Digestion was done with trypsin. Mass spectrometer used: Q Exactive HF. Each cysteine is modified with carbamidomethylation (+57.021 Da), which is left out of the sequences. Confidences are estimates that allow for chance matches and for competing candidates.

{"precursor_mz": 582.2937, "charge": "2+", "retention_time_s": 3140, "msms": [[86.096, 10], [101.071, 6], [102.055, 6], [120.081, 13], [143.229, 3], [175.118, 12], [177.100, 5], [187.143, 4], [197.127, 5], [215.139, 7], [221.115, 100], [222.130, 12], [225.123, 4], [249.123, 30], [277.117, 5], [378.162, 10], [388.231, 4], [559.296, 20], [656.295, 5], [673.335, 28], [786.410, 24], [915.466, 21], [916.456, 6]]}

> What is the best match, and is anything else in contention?
TFELNGNNVR (99%)

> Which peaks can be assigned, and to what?
175.118 y1 +R
388.231 y3 +NV
559.296 y5 +GN
673.335 y6 +N
786.410 y7 +L
915.466 y8 +E
249.123 b2 +TF
378.162 b3 +E
277.117 FE internal
86.096 L/I immonium
102.055 E immonium
120.081 F immonium

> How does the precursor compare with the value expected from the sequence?
That is an error of -0.2 ppm, since the calculated m/z is 582.2938.